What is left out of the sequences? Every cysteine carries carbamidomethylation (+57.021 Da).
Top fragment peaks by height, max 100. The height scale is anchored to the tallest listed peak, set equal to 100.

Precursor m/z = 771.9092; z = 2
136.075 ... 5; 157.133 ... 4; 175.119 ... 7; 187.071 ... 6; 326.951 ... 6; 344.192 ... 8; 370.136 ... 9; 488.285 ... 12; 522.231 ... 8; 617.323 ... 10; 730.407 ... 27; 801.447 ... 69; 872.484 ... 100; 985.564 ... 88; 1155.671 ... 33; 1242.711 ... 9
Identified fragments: 175.119 [y1 +R], 488.285 [y4 +EAI], 617.323 [y5 +E], 730.407 [y6 +I], 801.447 [y7 +A], 872.484 [y8 +A], 985.564 [y9 +L], 1155.671 [y11 +GL], 1242.711 [y12 +S], 187.071 [b2 +GE], 370.136 [b5-H2O]
Best hit: GEGGSGLLAAIEEAIR
ID confidence: almost certain
Modified residues: none; Chemical formula: C65H111N19O24; Calculated mass: 1541.8049 Da; Error: -0.7 ppm; Intensity explained: 92%; Bond coverage: 10 of 15; Protein's organism: Mus musculus; Precursor neutral mass: 1541.804 Da; Stretches of unproven order: G1-E2, G6-L7, E13-I15

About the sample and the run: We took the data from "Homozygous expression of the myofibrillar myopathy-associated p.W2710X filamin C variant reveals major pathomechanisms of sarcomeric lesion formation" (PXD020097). Organism of origin: Mus musculus. Sample conditions: material: soleus muscle fiber sarcoplasm, laser-microdissected; extract: tryptic digest. The proteins underwent trypsin digestion. MS instrument: Q Exactive.